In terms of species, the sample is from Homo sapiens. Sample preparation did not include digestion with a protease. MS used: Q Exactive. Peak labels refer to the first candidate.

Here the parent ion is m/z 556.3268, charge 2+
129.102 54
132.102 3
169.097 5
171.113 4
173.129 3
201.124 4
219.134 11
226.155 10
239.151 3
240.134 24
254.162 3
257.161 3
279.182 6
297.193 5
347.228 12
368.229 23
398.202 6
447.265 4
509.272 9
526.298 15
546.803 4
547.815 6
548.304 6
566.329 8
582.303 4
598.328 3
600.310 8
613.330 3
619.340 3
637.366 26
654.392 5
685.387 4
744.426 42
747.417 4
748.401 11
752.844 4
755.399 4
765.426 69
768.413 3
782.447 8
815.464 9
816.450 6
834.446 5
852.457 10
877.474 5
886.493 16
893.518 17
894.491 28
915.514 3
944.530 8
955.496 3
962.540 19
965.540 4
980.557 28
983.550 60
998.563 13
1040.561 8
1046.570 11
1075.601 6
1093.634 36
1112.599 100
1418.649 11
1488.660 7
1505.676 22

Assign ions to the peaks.
132.102 y1 | 219.134 y2 | 347.228 y3 | 744.426 y7 | 815.464 y8 | 886.493 y9 | 983.550 y10 | 226.155 b2 | 297.193 b3 | 368.229 b4 | 566.329 b6 | 637.366 b7 | 765.426 b8 | 893.518 b9 | 447.265 b9^2+ | 980.557 b10 | 201.124 y2-18 | 965.540 y10-18 | 279.182 b3-18 | 747.417 b8-18 | 748.401 b8-17 | 962.540 b10-18 | 547.815 precursor-17^2+ | 169.097 int PA | 240.134 int PAA | 257.161 int QK | 398.202 int PTAQ | 509.272 int PAAPTA | 526.298 int PTAQK | 613.330 int PTAQKS

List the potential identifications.
KPAAPTAQKSL
Confidence: firm, 99%

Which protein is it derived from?
Protein phosphatase 1 regulatory subunit 15B (PPP1R15B, Q5SWA1), residues 114 to 124.